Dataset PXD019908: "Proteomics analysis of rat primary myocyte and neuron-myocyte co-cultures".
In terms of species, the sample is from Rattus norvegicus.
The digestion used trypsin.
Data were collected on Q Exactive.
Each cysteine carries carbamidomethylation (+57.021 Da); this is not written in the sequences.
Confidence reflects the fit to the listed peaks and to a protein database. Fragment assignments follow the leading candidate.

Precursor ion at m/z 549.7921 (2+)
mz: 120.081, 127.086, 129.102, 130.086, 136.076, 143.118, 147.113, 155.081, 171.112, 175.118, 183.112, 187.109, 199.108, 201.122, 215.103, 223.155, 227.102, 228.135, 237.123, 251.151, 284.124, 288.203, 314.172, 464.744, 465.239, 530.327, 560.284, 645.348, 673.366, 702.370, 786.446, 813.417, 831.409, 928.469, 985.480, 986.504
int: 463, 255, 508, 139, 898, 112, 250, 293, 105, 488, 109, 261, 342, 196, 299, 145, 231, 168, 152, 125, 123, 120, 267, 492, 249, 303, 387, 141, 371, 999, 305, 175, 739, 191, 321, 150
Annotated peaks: 127.09 is int. GP-CO; 143.12 is a2+; 155.08 is int. GP; 171.11 is b2+; 175.12 is y1+; 199.11 is int. PE-CO; 227.10 is int. PE; 284.12 is int. GPE; 288.20 is y2+; 314.17 is y5-H2O++; 464.74 is y8++; 530.33 is y4+; 645.35 is y5+; 702.37 is y6+; 813.42 is y7-H2O+; 831.41 is y7+; 928.47 is y8+; 985.48 is y9+
Candidate: LGPEGDELIR [firm, 99%]
Molecular formula: C47H79N13O17
Calculated monoisotopic mass: 1097.5717 Da
Error: -1.9 ppm
Cleavages seen: 8 of 9
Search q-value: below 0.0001
Protein: Amino acid transporter (Slc1a4, A6JQ21)
Species: Rattus norvegicus
Measured neutral mass: 1097.570 Da
Order not shown by the fragments: E7-L8